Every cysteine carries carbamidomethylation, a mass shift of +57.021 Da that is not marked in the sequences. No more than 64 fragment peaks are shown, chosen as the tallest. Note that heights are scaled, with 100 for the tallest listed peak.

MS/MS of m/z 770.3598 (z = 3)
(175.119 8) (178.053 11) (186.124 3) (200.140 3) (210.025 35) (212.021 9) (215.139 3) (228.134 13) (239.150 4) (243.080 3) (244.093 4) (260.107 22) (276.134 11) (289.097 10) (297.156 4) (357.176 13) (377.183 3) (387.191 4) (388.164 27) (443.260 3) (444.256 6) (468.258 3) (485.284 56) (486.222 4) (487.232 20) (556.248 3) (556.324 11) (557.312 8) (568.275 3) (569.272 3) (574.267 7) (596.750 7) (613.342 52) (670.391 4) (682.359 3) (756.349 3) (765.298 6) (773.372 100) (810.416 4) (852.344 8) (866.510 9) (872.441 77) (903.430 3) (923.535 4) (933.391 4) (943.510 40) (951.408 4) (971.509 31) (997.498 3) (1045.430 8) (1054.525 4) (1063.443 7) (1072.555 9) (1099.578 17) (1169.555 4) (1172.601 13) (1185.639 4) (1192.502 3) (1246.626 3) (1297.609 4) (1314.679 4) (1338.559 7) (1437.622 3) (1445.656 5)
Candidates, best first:
#1 VCQVSN[+0.9840]GSETFQVVCGAPNVR 90%
Calculated monoisotopic mass: 2308.0576 Da
Precursor error: -0.0 ppm
Explained intensity: 66%
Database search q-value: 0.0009
Source protein: Phenylalanine--tRNA ligase beta subunit (pheT, Q9I0A4)
Protein positions: 64-84
Order not fixed by the main ion series: V1-C2, N6-T10, P18-V20
Annotation: {"y1": 175.119, "y4": 485.284, "y5": 556.324, "y6": 613.342, "y7": 773.372, "y7++": 387.191, "y8": 872.441, "y9": 971.509, "y10": 1099.578, "y11": 1246.626, "b2": 260.107, "b3": 388.164, "b4": 487.232, "b5": 574.267, "b10": 1063.443, "b12": 1338.559, "b13": 1437.622, "y4-NH3": 468.258, "y7-NH3": 756.349, "b5-H2O": 556.248, "b10-H2O": 1045.430, "b11-H2O": 1192.502, "int QV-CO": 200.140, "int QV": 228.134, "int FQ": 276.134, "int CQ": 289.097, "int TFQ": 377.183}

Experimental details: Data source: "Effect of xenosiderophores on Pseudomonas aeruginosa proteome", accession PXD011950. Derived from Pseudomonas aeruginosa PAO1. Conditions of this sample: strain: PAO1; material: cell lysate; medium: iron-starvation medium. The protease here was trypsin. Measurements were performed with Q Exactive as the instrument.